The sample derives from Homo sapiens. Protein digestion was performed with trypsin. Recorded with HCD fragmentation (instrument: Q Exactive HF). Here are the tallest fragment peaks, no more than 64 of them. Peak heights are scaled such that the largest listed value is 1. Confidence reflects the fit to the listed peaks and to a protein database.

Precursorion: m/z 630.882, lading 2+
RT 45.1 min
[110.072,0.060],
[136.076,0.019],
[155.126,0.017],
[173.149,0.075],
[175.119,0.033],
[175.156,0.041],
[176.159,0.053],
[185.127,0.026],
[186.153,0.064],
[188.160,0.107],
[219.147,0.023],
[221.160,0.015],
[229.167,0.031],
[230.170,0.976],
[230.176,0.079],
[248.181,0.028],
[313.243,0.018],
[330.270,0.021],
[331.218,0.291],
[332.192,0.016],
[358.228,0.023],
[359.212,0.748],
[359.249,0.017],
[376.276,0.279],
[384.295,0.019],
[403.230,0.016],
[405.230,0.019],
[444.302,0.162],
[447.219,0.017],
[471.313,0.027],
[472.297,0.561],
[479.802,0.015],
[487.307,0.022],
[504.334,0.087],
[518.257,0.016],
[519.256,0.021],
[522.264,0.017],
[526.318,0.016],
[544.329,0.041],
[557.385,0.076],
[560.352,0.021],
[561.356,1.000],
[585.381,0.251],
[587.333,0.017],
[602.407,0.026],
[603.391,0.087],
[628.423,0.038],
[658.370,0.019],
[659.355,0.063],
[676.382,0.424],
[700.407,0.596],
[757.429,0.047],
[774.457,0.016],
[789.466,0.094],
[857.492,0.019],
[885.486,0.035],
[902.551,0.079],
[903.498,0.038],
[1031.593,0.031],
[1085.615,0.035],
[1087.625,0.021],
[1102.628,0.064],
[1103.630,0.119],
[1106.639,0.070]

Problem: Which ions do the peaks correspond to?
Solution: y1 +K[+229.1629] (376.276); y2 +Q (504.334); y3 +G (561.356); y4 +D (676.382); y5 +L (789.466); y6 +I (902.551); b1 +[+229.1629]-E (359.212); b2 +I (472.297); b3 +L (585.381); b4 +D (700.407); b5 +G (757.429); b6 +Q (885.486); y1-17 (359.249); y2-17 (487.307); y3-17 (544.329); y4-18 (658.370); y4-17 (659.355); a1 (331.218); a2 (444.302); a3 (557.385); a6 (857.492); intact tag (230.170)

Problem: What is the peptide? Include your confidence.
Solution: [+229.1629]-EILDGQK[+229.1629]
How sure: almost certain, 99%
Alternative assignments: nothing close